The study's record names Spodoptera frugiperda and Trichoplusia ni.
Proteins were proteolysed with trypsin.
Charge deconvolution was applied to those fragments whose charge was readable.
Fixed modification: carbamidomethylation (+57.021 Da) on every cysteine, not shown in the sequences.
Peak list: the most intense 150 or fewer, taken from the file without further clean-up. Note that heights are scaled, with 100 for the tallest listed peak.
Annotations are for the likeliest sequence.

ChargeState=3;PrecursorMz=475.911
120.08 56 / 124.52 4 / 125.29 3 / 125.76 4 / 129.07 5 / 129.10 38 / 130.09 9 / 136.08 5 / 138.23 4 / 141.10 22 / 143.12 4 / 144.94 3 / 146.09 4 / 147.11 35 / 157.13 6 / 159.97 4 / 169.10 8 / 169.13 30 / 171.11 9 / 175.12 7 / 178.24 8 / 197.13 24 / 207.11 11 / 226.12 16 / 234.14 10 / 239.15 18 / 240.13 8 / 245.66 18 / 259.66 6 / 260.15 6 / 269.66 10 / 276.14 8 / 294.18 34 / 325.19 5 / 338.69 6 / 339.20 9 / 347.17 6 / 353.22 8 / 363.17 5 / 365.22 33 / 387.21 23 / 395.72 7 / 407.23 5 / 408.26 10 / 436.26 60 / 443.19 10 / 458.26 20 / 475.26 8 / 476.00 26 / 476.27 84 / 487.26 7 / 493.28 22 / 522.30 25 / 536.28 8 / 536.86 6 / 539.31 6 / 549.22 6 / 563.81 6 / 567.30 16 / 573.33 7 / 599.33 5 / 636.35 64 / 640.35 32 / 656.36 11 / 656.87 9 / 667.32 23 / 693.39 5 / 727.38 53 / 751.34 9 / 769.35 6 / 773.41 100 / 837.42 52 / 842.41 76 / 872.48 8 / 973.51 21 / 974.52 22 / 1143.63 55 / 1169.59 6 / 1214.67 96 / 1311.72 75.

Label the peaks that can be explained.
842.41 (y7), 436.26 (b4-NH3), 120.08 (b2-H2O(2+)), 727.38 (y6), 129.10 (y1-H2O), 147.11 (y1), 294.18 (y2), 365.22 (y3), 640.35 (y5), 493.28 (y4), 239.15 (b2-H2O), 567.30 (b5-NH3), 443.19 (internal PVMD), 130.09 (y1-NH3), 240.13 (b2-NH3), 475.26 (y4-H2O), 169.10 (b3-NH3(2+)), 769.35 (b7-NH3), 347.17 (internal FQA), 363.17 (internal SFQ)

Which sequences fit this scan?
QKPVMDSFQAFK - near certain, 99%

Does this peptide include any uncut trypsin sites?
None present.

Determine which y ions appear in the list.
y1, y2, y3, y4, y5, y6 and y7.

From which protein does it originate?
Bromodomain-containing protein 3 isoform X1 (LOC118262292, A0A9R0EEM2, Spodoptera frugiperda), residues 1163 to 1174; the same sequence is also encoded elsewhere (other genes: 3).

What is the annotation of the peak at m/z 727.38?
The peak at m/z 727.38 is assigned to y6, which represents the last 6 residues (SFQAFK), charge 1+.